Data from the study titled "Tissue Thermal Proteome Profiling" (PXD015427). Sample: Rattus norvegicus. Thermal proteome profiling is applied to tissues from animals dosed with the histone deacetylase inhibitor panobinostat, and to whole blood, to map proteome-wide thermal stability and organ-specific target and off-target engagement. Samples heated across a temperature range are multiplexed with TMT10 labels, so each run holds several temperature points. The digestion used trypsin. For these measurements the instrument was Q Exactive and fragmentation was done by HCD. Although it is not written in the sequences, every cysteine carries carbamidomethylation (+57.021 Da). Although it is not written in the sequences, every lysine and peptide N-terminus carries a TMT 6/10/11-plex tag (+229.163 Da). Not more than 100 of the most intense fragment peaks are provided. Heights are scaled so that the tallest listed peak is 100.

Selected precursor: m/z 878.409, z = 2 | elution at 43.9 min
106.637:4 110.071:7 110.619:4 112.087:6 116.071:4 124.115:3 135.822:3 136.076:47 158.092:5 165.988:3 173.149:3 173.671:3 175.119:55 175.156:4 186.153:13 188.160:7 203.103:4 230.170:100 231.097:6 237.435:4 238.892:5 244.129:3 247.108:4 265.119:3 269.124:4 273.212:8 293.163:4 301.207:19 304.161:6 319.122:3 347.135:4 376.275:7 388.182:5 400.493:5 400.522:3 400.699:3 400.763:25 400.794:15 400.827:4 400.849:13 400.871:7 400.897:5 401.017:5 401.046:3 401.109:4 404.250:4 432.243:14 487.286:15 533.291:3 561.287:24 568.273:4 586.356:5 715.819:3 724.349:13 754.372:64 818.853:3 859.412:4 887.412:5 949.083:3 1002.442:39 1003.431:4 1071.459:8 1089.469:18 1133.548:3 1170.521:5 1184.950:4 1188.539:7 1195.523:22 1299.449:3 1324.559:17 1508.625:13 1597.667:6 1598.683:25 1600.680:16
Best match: W[Oxidation]EYYDSVYTER, 90%
PTMs: oxidation on W1
Formula: C78[13C]4H111N16[15N]O26
Explained intensity: 61%
Bonds covered: 9 of 10
Protein match: Dipeptidyl peptidase 4 (Dpp4, P14740)
Protein positions: 660-670
Taxon: Rattus norvegicus
Observed mass: 1754.803 Da
Order not shown by the fragments: Y8-T9
Explained peaks:
mz,ion
112.087,immonium R-NH3
136.076,immonium Y
158.092,y1-NH3
175.119,y1
203.103,TE-CO internal
230.170,whole tag
231.097,TE internal
247.108,YT-H2O internal
265.119,YT internal
304.161,y2
388.182,y3-NH3
404.250,a1
432.243,b1
533.291,a2
561.287,b2
568.273,y4
724.349,b3
754.372,y6
859.412,a4
887.412,b4
1002.442,b5
1071.459,b6-H2O
1089.469,b6
1170.521,b7-H2O
1188.539,b7
1195.523,y9
1324.559,y10